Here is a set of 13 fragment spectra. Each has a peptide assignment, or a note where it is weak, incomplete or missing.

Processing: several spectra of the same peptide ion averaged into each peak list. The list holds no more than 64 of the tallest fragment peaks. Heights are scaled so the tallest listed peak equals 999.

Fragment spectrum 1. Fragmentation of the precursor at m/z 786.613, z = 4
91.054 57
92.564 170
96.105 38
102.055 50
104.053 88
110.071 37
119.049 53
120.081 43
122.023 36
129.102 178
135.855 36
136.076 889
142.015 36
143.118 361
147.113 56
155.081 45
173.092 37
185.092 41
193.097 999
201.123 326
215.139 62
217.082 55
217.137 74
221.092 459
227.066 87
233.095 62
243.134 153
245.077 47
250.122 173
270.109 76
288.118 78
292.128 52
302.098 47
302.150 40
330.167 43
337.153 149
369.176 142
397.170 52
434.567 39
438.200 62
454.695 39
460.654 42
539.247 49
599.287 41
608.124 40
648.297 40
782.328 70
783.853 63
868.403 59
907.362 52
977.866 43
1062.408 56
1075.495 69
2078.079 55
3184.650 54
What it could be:
1. GYATDIEMIGIEDGIVEFHRN(deam)NETTSCK [leaning]
2. GYATDIEMIGIEDGIVEFHRNN(deam)ETTSCK [doubtful]
The site of the modification is ambiguous.
Peak annotations, assuming the first:
91.054 57 ?
92.564 170 ?
96.105 38 ?
102.055 50 immonium E
104.053 88 immonium M
110.071 37 immonium H
119.049 53 ?
120.081 43 immonium F
122.023 36 ?
129.102 178 y1-H2O
135.855 36 ?
136.076 889 immonium Y
142.015 36 ?
143.118 361 ?
147.113 56 y1
155.081 45 internal-AT-H2O
173.092 37 internal-AT
185.092 41 ?
193.097 999 a2
201.123 326 ?
215.139 62 internal-IE-CO
217.082 55 internal-TD
217.137 74 ?
221.092 459 b2
227.066 87 internal-ED-H2O
233.095 62 y2-NH3
243.134 153 internal-IE
245.077 47 internal-ED
250.122 173 y2
270.109 76 internal-ATD-H2O
288.118 78 internal-ATD
292.128 52 b3
302.098 47 internal-EDG
302.150 40 internal-MIG
330.167 43 internal-TDI
337.153 149 y3
369.176 142 ?
397.170 52 ?
434.567 39 ?
438.200 62 y4
454.695 39 ?
460.654 42 ?
539.247 49 y5
599.287 41 ?
608.124 40 ?
648.297 40 ?
782.328 70 y7
783.853 63 ?
868.403 59 y15++
907.362 52 ?
977.866 43 ?
1062.408 56 ?
1075.495 69 y19++
2078.079 55 ?
3184.650 54 ?

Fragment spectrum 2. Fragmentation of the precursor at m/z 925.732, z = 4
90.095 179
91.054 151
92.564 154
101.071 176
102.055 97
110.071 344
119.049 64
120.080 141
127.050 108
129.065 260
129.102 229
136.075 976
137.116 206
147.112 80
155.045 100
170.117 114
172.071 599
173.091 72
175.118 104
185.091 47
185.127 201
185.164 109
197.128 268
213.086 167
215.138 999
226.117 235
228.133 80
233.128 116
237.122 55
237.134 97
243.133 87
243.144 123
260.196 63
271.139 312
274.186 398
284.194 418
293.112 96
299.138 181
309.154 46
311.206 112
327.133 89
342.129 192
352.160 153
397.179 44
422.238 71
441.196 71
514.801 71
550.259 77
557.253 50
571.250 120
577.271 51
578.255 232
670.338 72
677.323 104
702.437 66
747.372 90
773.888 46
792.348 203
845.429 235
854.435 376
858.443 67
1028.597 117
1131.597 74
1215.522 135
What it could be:
1. GNVIN(deam)LSLGFSHPVDHQLPAGITAECPTQTEIVLK [tentative]
Peak annotations:
90.095 179 ?
91.054 151 ?
92.564 154 ?
101.071 176 immonium Q
102.055 97 immonium E
110.071 344 immonium H
119.049 64 ?
120.080 141 immonium F
127.050 108 ?
129.065 260 ?
129.102 229 y1-H2O
136.075 976 ?
137.116 206 ?
147.112 80 y1
155.045 100 b2-NH3
170.117 114 ?
172.071 599 b2
173.091 72 ?
175.118 104 ?
185.091 47 ?
185.127 201 ?
185.164 109 ?
197.128 268 ?
213.086 167 ?
215.138 999 ?
226.117 235 ?
228.133 80 ?
233.128 116 ?
237.122 55 ?
237.134 97 ?
243.133 87 ?
243.144 123 a3
260.196 63 y2
271.139 312 b3
274.186 398 ?
284.194 418 ?
293.112 96 ?
299.138 181 ?
309.154 46 ?
311.206 112 ?
327.133 89 ?
342.129 192 ?
352.160 153 ?
397.179 44 ?
422.238 71 ?
441.196 71 ?
514.801 71 y9++
550.259 77 ?
557.253 50 ?
571.250 120 ?
577.271 51 ?
578.255 232 ?
670.338 72 ?
677.323 104 ?
702.437 66 y6
747.372 90 ?
773.888 46 ?
792.348 203 ?
845.429 235 ?
854.435 376 ?
858.443 67 ?
1028.597 117 y9
1131.597 74 y10
1215.522 135 ?

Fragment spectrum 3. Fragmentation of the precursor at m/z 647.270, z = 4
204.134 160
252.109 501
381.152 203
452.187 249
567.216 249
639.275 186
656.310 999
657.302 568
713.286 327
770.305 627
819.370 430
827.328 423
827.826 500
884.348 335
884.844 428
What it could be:
1. HNEAN(deam)GEENRDGTNNNYSNNHGK [fairly confident]
Formula: C100H148N38O44
Share of listed intensity explained: 88%
Cleavages seen: 10 of 22
Order taken from the database: H1-N2, G6-T13, S18-H21, G22-K23
Peak annotations:
204.134 160 y2
252.109 501 b2
381.152 203 b3
452.187 249 b4
567.216 249 b5
639.275 186 ?
656.310 999 y6
657.302 568 ?
713.286 327 b13++
770.305 627 b14++
819.370 430 y7
827.328 423 b15++
827.826 500 b15++ isotope
884.348 335 b16++
884.844 428 b16++ isotope

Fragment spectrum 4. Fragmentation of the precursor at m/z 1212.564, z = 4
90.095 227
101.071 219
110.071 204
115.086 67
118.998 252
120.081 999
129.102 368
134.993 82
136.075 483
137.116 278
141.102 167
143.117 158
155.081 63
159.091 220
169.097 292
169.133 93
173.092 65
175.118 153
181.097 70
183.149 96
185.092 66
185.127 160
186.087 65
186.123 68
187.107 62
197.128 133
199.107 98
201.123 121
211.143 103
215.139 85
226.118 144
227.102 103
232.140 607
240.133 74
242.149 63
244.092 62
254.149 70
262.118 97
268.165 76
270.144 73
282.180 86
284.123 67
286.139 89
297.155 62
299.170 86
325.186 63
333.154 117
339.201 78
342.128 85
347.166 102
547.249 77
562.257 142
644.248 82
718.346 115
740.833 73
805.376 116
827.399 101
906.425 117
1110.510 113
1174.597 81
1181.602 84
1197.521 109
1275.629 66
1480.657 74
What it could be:
1. GNGFATYRNTDFFGLVDGLNFAVQYQGKN(deam)GNPSGEGFTSGVTNN(deam)GR [doubtful]
2. GNGFATYRNTDFFGLVDGLNFAVQYQGKNGN(deam)PSGEGFTSGVTNN(deam)GR [doubtful]
3. GNGFATYRNTDFFGLVDGLN(deam)FAVQYQGKNGNPSGEGFTSGVTNN(deam)GR [doubtful]
4. GN(deam)GFATYRNTDFFGLVDGLNFAVQYQGKNGNPSGEGFTSGVTNN(deam)GR [doubtful]
The site of the modification is ambiguous.
Peak annotations, assuming the first:
90.095 227 ?
101.071 219 immonium Q
110.071 204 ?
115.086 67 ?
118.998 252 ?
120.081 999 immonium F
129.102 368 ?
134.993 82 ?
136.075 483 immonium Y
137.116 278 ?
141.102 167 ?
143.117 158 ?
155.081 63 ?
159.091 220 ?
169.097 292 ?
169.133 93 ?
173.092 65 ?
175.118 153 y1
181.097 70 ?
183.149 96 ?
185.092 66 ?
185.127 160 ?
186.087 65 ?
186.123 68 ?
187.107 62 ?
197.128 133 ?
199.107 98 ?
201.123 121 ?
211.143 103 ?
215.139 85 ?
226.118 144 ?
227.102 103 ?
232.140 607 y2
240.133 74 ?
242.149 63 ?
244.092 62 internal-GEG
254.149 70 ?
262.118 97 ?
268.165 76 ?
270.144 73 ?
282.180 86 ?
284.123 67 ?
286.139 89 internal-DGL
297.155 62 ?
299.170 86 internal-AVQ
325.186 63 ?
333.154 117 internal-NFA
339.201 78 ?
342.128 85 ?
347.166 102 y3
547.249 77 y11-NH3++
562.257 142 y5
644.248 82 ?
718.346 115 y7
740.833 73 y15++
805.376 116 y8
827.399 101 ?
906.425 117 y9
1110.510 113 y11
1174.597 81 ?
1181.602 84 ?
1197.521 109 b11
1275.629 66 ?
1480.657 74 y15

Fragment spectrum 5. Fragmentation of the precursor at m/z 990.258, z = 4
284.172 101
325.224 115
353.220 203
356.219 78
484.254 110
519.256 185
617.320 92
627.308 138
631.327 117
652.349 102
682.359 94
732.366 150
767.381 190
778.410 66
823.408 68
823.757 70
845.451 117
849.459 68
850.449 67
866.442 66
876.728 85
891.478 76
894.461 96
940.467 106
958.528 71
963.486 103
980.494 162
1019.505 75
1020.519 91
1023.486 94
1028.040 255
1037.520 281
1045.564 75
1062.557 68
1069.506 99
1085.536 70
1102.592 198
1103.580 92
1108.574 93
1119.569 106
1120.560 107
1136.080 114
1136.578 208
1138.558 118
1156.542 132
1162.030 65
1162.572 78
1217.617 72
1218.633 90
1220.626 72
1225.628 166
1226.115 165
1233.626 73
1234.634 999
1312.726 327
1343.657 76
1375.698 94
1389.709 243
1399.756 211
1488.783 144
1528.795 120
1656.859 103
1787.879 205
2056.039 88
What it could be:
1. GVPVPP(ox)GC(cam)LIDVNGVPTTNPAVMQESPLGSLLTFAEHK [tentative]
2. GVPVP(ox)PGC(cam)LIDVNGVPTTNPAVMQESPLGSLLTFAEHK [tentative]
The site of the modification is ambiguous.
Peak annotations, assuming the first:
284.172 101 y2
325.224 115 a4
353.220 203 b4
356.219 78 ?
484.254 110 y4
519.256 185 ?
617.320 92 ?
627.308 138 ?
631.327 117 y5
652.349 102 ?
682.359 94 ?
732.366 150 y6
767.381 190 ?
778.410 66 ?
823.408 68 y23+++
823.757 70 ?
845.451 117 y7
849.459 68 ?
850.449 67 ?
866.442 66 ?
876.728 85 ?
891.478 76 ?
894.461 96 y16++
940.467 106 ?
958.528 71 y8
963.486 103 ?
980.494 162 ?
1019.505 75 y19-NH3++
1020.519 91 ?
1023.486 94 ?
1028.040 255 y19++
1037.520 281 ?
1045.564 75 y9
1062.557 68 ?
1069.506 99 ?
1085.536 70 ?
1102.592 198 y10
1103.580 92 y10 isotope
1108.574 93 ?
1119.569 106 ?
1120.560 107 ?
1136.080 114 ?
1136.578 208 ?
1138.558 118 ?
1156.542 132 ?
1162.030 65 ?
1162.572 78 ?
1217.617 72 ?
1218.633 90 ?
1220.626 72 b12
1225.628 166 y23-H2O++
1226.115 165 y23-NH3++
1233.626 73 ?
1234.634 999 y23++
1312.726 327 y12
1343.657 76 ?
1375.698 94 ?
1389.709 243 ?
1399.756 211 y13
1488.783 144 ?
1528.795 120 y14
1656.859 103 y15
1787.879 205 y16
2056.039 88 ?

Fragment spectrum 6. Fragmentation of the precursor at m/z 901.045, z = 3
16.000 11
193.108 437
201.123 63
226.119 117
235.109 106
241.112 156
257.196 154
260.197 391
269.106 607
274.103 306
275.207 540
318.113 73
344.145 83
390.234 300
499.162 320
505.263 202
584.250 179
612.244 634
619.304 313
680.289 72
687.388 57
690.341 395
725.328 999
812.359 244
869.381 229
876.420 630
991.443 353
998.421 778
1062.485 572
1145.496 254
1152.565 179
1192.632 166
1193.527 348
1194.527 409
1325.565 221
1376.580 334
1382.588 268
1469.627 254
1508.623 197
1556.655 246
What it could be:
1. HMDDIISGEFSSGMMADWAN(deam)DDKK [confident]
Formula: C113H169N29O42S3
Share of listed intensity explained: 65%
Cleavages seen: 15 of 23
Order taken from the database: H1-M2, M15-N20
Peak annotations:
16.000 11 ?
193.108 437 ?
201.123 63 internal-IS
226.119 117 ?
235.109 106 internal-FS
241.112 156 a2
257.196 154 y2-H2O
260.197 391 ?
269.106 607 b2
274.103 306 internal-SGE
275.207 540 y2
318.113 73 internal-MAD
344.145 83 internal-DDI
390.234 300 y3
499.162 320 b4
505.263 202 y4
584.250 179 a5
612.244 634 b5
619.304 313 ?
680.289 72 ?
687.388 57 ?
690.341 395 ?
725.328 999 b6
812.359 244 b7
869.381 229 b8
876.420 630 ?
991.443 353 ?
998.421 778 b9
1062.485 572 ?
1145.496 254 b10
1152.565 179 ?
1192.632 166 ?
1193.527 348 ?
1194.527 409 y10
1325.565 221 y11
1376.580 334 b13
1382.588 268 y12
1469.627 254 y13
1508.623 197 ?
1556.655 246 y14

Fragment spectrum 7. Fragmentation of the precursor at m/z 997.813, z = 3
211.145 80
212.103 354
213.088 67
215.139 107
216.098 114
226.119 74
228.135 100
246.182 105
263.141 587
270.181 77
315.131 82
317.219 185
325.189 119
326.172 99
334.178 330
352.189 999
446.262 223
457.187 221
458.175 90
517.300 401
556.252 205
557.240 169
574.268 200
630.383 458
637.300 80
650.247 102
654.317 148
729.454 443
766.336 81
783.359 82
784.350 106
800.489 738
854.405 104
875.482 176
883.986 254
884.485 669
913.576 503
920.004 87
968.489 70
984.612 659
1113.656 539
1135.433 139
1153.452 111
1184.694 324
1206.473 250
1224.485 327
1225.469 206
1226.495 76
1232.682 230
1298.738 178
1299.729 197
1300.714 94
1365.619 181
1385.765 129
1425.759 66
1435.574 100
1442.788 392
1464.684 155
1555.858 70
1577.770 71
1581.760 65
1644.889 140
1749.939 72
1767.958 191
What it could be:
1. GMN(deam)TAVGDEGGYAPN(deam)LGSNAEALAVIAEAVK [confident]
Formula: C127H203N33O48S
Share of listed intensity explained: 60%
Cleavages seen: 16 of 30
Order taken from the database: G1-Y12, P14-L16, V30-K31
Peak annotations:
211.145 80 ?
212.103 354 ?
213.088 67 internal-PN(deam)
215.139 107 ?
216.098 114 ?
226.119 74 ?
228.135 100 internal-AVG
246.182 105 y2
263.141 587 ?
270.181 77 ?
315.131 82 internal-NAE
317.219 185 y3
325.189 119 ?
326.172 99 internal-PN(deam)L
334.178 330 ?
352.189 999 ?
446.262 223 y4
457.187 221 ?
458.175 90 b5-H2O
517.300 401 y5
556.252 205 ?
557.240 169 b6-H2O
574.268 200 ?
630.383 458 y6
637.300 80 ?
650.247 102 ?
654.317 148 ?
729.454 443 y7
766.336 81 ?
783.359 82 ?
784.350 106 ?
800.489 738 y8
854.405 104 ?
875.482 176 y18-H2O++
883.986 254 ?
884.485 669 y18++
913.576 503 y9
920.004 87 y19++
968.489 70 ?
984.612 659 y10
1113.656 539 y11
1135.433 139 b12-H2O
1153.452 111 b12
1184.694 324 y12
1206.473 250 b13-H2O
1224.485 327 b13
1225.469 206 b13 isotope
1226.495 76 ?
1232.682 230 ?
1298.738 178 y13
1299.729 197 y13 isotope
1300.714 94 y13 2nd isotope
1365.619 181 ?
1385.765 129 y14
1425.759 66 y15-NH3
1435.574 100 ?
1442.788 392 y15
1464.684 155 ?
1555.858 70 ?
1577.770 71 ?
1581.760 65 ?
1644.889 140 ?
1749.939 72 y18-H2O
1767.958 191 y18

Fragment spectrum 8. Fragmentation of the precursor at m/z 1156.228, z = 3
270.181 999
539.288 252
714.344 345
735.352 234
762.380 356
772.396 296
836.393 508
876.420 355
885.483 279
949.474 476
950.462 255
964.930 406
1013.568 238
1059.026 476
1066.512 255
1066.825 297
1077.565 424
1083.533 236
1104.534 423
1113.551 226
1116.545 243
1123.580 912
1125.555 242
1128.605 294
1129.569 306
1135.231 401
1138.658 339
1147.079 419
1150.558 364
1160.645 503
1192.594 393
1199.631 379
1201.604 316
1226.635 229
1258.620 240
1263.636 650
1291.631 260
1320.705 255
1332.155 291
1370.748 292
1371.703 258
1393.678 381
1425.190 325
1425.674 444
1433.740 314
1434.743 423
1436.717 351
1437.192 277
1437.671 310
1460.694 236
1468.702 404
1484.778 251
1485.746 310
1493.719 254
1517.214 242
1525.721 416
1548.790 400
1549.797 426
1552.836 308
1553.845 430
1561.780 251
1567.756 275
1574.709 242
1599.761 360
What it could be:
1. GVLFNSGEFNGLDHEAAFNAIADKLTAM(ox)GVGER [confident]
Formula: C151H232N42O50S
Share of listed intensity explained: 48%
Cleavages seen: 16 of 32
Order taken from the database: G1-L3, G7-E8, G11-L12, H14-F18, N19-I21, A27-R33
Peak annotations:
270.181 999 b3
539.288 252 y10++
714.344 345 ?
735.352 234 y7
762.380 356 ?
772.396 296 y15-H2O++
836.393 508 y8
876.420 355 ?
885.483 279 y9-CH4SO
949.474 476 y9
950.462 255 ?
964.930 406 ?
1013.568 238 y10-CH4SO
1059.026 476 y20++
1066.512 255 y30+++
1066.825 297 ?
1077.565 424 y10
1083.533 236 ?
1104.534 423 b11-H2O
1113.551 226 ?
1116.545 243 y21++
1123.580 912 ?
1125.555 242 ?
1128.605 294 y11-CH4SO
1129.569 306 ?
1135.231 401 ?
1138.658 339 ?
1147.079 419 ?
1150.558 364 precursor-NH3+++
1160.645 503 ?
1192.594 393 y11
1199.631 379 y12-CH4SO
1201.604 316 y23++
1226.635 229 ?
1258.620 240 y24++
1263.636 650 y12
1291.631 260 ?
1320.705 255 ?
1332.155 291 y25++
1370.748 292 ?
1371.703 258 ?
1393.678 381 b27-NH3++
1425.190 325 y27++
1425.674 444 y27++ isotope
1433.740 314 ?
1434.743 423 ?
1436.717 351 ?
1437.192 277 ?
1437.671 310 ?
1460.694 236 ?
1468.702 404 y28++
1484.778 251 ?
1485.746 310 ?
1493.719 254 y29-CH4SO++
1517.214 242 y29-NH3++
1525.721 416 y29++
1548.790 400 ?
1549.797 426 ?
1552.836 308 ?
1553.845 430 ?
1561.780 251 y15
1567.756 275 ?
1574.709 242 ?
1599.761 360 ?

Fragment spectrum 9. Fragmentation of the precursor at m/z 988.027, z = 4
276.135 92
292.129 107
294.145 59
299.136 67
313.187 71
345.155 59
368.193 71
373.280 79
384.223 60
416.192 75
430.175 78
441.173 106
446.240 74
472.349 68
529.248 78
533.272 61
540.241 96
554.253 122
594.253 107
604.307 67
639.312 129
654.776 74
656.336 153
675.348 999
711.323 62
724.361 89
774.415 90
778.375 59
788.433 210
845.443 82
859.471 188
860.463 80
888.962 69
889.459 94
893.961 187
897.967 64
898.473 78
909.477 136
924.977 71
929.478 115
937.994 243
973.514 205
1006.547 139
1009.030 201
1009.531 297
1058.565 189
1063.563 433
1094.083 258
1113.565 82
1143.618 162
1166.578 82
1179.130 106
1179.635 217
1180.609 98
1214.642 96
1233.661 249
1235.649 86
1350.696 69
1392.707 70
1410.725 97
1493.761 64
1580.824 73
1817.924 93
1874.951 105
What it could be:
1. GNSGGALVNLNGELIGINTAILAPDGGNIGIGFAIPSNMVK [fairly confident]
Formula: C173H286N48O55S
Share of listed intensity explained: 45%
Cleavages seen: 10 of 40
Order taken from the database: G1-V8, N9-L22, D25-I29, G30-I31, P36-K41
Peak annotations:
276.135 92 internal-GFA
292.129 107 ?
294.145 59 ?
299.136 67 internal-PSN
313.187 71 ?
345.155 59 internal-NMV
368.193 71 ?
373.280 79 ?
384.223 60 ?
416.192 75 ?
430.175 78 internal-PSNM
441.173 106 internal-PDGGN
446.240 74 ?
472.349 68 ?
529.248 78 internal-PSNMV
533.272 61 ?
540.241 96 b7-NH3
554.253 122 internal-PDGGNI
594.253 107 ?
604.307 67 ?
639.312 129 b8-NH3
654.776 74 ?
656.336 153 b8
675.348 999 y6
711.323 62 ?
724.361 89 ?
774.415 90 ?
778.375 59 ?
788.433 210 y7
845.443 82 y17++
859.471 188 y8
860.463 80 y8 isotope
888.962 69 ?
889.459 94 ?
893.961 187 y18++
897.967 64 ?
898.473 78 ?
909.477 136 ?
924.977 71 ?
929.478 115 y19++
937.994 243 ?
973.514 205 ?
1006.547 139 y9
1009.030 201 ?
1009.531 297 ?
1058.565 189 ?
1063.563 433 y10
1094.083 258 ?
1113.565 82 ?
1143.618 162 ?
1166.578 82 ?
1179.130 106 ?
1179.635 217 ?
1180.609 98 ?
1214.642 96 ?
1233.661 249 y12
1235.649 86 ?
1350.696 69 ?
1392.707 70 b15-NH3
1410.725 97 ?
1493.761 64 ?
1580.824 73 ?
1817.924 93 ?
1874.951 105 ?

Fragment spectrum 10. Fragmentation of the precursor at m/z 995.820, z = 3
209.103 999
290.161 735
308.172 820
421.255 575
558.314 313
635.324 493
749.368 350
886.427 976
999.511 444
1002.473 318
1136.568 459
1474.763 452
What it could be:
1. HAVIHNQSN(deam)GSTYTPLQHIHNGQGAFR [fairly confident]
2. HAVIHN(deam)QSNGSTYTPLQHIHNGQGAFR [doubtful]
The site of the modification is ambiguous.
Formula: C129H193N43O40
Share of listed intensity explained: 100%
Cleavages seen: 11 of 26
Order taken from the database: H1-A2, N6-N9, G10-T14, P15-Q17, G22-R27
Peak annotations, assuming the first:
209.103 999 b2
290.161 735 b3-H2O
308.172 820 b3
421.255 575 b4
558.314 313 b5
635.324 493 y6
749.368 350 y7
886.427 976 y8
999.511 444 y9
1002.473 318 b9
1136.568 459 y10
1474.763 452 y13

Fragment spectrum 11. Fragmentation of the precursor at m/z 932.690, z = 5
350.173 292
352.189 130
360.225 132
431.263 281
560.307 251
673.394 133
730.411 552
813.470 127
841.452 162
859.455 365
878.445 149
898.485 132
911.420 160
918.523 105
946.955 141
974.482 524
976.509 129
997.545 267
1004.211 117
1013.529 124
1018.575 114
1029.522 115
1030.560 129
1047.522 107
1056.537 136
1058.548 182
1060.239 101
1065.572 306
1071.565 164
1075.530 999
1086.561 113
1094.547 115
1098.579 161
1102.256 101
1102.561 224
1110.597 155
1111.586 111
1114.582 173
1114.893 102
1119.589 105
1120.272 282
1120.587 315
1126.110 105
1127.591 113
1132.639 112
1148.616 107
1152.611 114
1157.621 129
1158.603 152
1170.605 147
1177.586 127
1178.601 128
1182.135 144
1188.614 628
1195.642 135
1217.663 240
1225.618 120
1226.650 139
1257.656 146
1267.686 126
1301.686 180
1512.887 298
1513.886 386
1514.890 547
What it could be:
1. GQPSKPFVGVLSAGIN(deam)AASPNKELAKEFLENYLLTDEGLEAVNK [doubtful]
2. GQPSKPFVGVLSAGINAASPNKELAKEFLEN(deam)YLLTDEGLEAVNK [doubtful]
3. GQPSKPFVGVLSAGINAASPN(deam)KELAKEFLENYLLTDEGLEAVNK [doubtful]
The site of the modification is ambiguous.
Peak annotations, assuming the first:
350.173 292 ?
352.189 130 ?
360.225 132 y3
431.263 281 y4
560.307 251 y5
673.394 133 y6
730.411 552 y7
813.470 127 a8
841.452 162 b8
859.455 365 y8
878.445 149 ?
898.485 132 b9
911.420 160 ?
918.523 105 ?
946.955 141 ?
974.482 524 y9
976.509 129 ?
997.545 267 b10
1004.211 117 ?
1013.529 124 ?
1018.575 114 ?
1029.522 115 ?
1030.560 129 ?
1047.522 107 ?
1056.537 136 ?
1058.548 182 ?
1060.239 101 ?
1065.572 306 ?
1071.565 164 ?
1075.530 999 y10
1086.561 113 ?
1094.547 115 ?
1098.579 161 ?
1102.256 101 ?
1102.561 224 ?
1110.597 155 ?
1111.586 111 ?
1114.582 173 ?
1114.893 102 ?
1119.589 105 ?
1120.272 282 b32+++
1120.587 315 b32+++ isotope
1126.110 105 b23++
1127.591 113 ?
1132.639 112 ?
1148.616 107 y20++
1152.611 114 ?
1157.621 129 ?
1158.603 152 ?
1170.605 147 y11-H2O
1177.586 127 ?
1178.601 128 ?
1182.135 144 ?
1188.614 628 y11
1195.642 135 b34+++
1217.663 240 ?
1225.618 120 ?
1226.650 139 ?
1257.656 146 ?
1267.686 126 b36+++
1301.686 180 y12
1512.887 298 ?
1513.886 386 ?
1514.890 547 ?

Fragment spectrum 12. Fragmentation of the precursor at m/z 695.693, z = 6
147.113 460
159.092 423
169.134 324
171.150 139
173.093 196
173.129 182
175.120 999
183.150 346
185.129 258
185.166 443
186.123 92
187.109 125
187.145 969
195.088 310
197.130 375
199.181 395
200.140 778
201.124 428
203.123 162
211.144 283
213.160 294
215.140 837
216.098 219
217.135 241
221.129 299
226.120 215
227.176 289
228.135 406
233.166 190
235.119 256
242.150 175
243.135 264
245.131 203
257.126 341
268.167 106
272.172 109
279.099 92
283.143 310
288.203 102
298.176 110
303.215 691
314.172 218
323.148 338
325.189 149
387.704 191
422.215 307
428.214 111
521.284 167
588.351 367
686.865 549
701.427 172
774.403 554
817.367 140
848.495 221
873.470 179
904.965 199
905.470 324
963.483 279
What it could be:
1. GHQVVASSSLVPHNDPTLLFTNAGM(ox)NQFKDVFLGLDKR [tentative]
Peak annotations:
147.113 460 ?
159.092 423 ?
169.134 324 ?
171.150 139 ?
173.093 196 ?
173.129 182 ?
175.120 999 y1
183.150 346 ?
185.129 258 ?
185.166 443 ?
186.123 92 ?
187.109 125 ?
187.145 969 ?
195.088 310 b2
197.130 375 ?
199.181 395 ?
200.140 778 ?
201.124 428 ?
203.123 162 ?
211.144 283 ?
213.160 294 ?
215.140 837 ?
216.098 219 ?
217.135 241 ?
221.129 299 ?
226.120 215 ?
227.176 289 ?
228.135 406 ?
233.166 190 ?
235.119 256 ?
242.150 175 ?
243.135 264 ?
245.131 203 ?
257.126 341 ?
268.167 106 ?
272.172 109 ?
279.099 92 ?
283.143 310 ?
288.203 102 ?
298.176 110 ?
303.215 691 y2
314.172 218 ?
323.148 338 b3
325.189 149 ?
387.704 191 ?
422.215 307 b4
428.214 111 ?
521.284 167 b5
588.351 367 y5
686.865 549 ?
701.427 172 y6
774.403 554 ?
817.367 140 ?
848.495 221 y7
873.470 179 ?
904.965 199 ?
905.470 324 ?
963.483 279 ?

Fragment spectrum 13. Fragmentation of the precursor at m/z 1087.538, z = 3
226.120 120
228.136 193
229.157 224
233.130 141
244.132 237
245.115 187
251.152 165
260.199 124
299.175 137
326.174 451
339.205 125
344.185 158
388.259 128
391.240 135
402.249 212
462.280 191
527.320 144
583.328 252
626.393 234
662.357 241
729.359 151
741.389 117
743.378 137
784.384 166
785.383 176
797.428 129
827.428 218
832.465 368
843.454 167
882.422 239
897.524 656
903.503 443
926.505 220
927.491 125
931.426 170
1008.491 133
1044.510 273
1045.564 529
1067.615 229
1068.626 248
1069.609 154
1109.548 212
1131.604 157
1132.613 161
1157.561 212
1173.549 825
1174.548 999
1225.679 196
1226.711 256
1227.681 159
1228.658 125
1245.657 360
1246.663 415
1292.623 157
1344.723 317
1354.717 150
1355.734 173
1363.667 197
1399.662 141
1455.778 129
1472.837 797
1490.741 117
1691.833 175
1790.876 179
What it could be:
1. HLAEFWM(ox)LEPEVAFAN(deam)LNDIAGLAEAMLK [leaning]
2. HLAEFWM(ox)LEPEVAFANLN(deam)DIAGLAEAMLK [doubtful]
The site of the modification is ambiguous.
Peak annotations, assuming the first:
226.120 120 b4++
228.136 193 ?
229.157 224 ?
233.130 141 ?
244.132 237 ?
245.115 187 ?
251.152 165 b2
260.199 124 y2
299.175 137 ?
326.174 451 internal-PEV
339.205 125 ?
344.185 158 ?
388.259 128 ?
391.240 135 y3
402.249 212 ?
462.280 191 y4
527.320 144 ?
583.328 252 ?
626.393 234 ?
662.357 241 y6
729.359 151 ?
741.389 117 ?
743.378 137 ?
784.384 166 b6
785.383 176 b13++
797.428 129 ?
827.428 218 ?
832.465 368 y8
843.454 167 ?
882.422 239 ?
897.524 656 ?
903.503 443 y9
926.505 220 ?
927.491 125 ?
931.426 170 b7
1008.491 133 b17++
1044.510 273 b8
1045.564 529 ?
1067.615 229 ?
1068.626 248 ?
1069.609 154 ?
1109.548 212 b9-CH4SO
1131.604 157 y11
1132.613 161 y11 isotope
1157.561 212 ?
1173.549 825 b9
1174.548 999 b9 isotope
1225.679 196 ?
1226.711 256 ?
1227.681 159 ?
1228.658 125 ?
1245.657 360 y12
1246.663 415 y12 isotope
1292.623 157 ?
1344.723 317 ?
1354.717 150 ?
1355.734 173 ?
1363.667 197 ?
1399.662 141 b11
1455.778 129 y14-H2O
1472.837 797 ?
1490.741 117 ?
1691.833 175 ?
1790.876 179 ?

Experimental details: Organism(s): Escherichia coli. Fragmentation was carried out by HCD.